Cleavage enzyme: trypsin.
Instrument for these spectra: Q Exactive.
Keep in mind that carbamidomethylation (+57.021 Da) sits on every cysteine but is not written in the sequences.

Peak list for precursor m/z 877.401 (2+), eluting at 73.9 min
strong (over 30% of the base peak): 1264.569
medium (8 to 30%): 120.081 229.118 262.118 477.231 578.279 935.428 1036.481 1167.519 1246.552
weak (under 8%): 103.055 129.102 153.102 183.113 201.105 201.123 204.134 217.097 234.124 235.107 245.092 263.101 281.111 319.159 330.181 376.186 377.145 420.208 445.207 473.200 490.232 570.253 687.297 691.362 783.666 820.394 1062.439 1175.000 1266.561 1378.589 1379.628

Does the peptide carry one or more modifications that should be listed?
No modifications to list.

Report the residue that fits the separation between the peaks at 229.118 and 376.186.
The observed gap, 147.068, agrees with the residue mass of phenylalanine (F), 147.068.

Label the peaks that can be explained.
y12 (1264.569), imm(F) (120.081), y10 (1036.481), y12-H2O (1246.552), b2 (229.118), y9 (935.428), internal-FN (262.118), y6 (578.279), y11 (1167.519), y5 (477.231), y7 (691.362), y2 (204.134), b3 (376.186), b4 (490.232), y8 (820.394), y3 (319.159), b5-NH3 (570.253), internal-FN-CO (234.124), internal-DFN (377.145), internal-DF-CO (235.107), y4 (420.208), b4-NH3 (473.200), a2 (201.123), internal-PMTDEL (687.297), internal-DF (263.101), y1-H2O (129.102)

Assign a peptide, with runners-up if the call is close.
LDFNPMTDELTGTDGK
Assignment confidence: near certain

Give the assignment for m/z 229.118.
The m/z 229.118 peak is b2, meaning the first 2 residues (LD), charge 1+.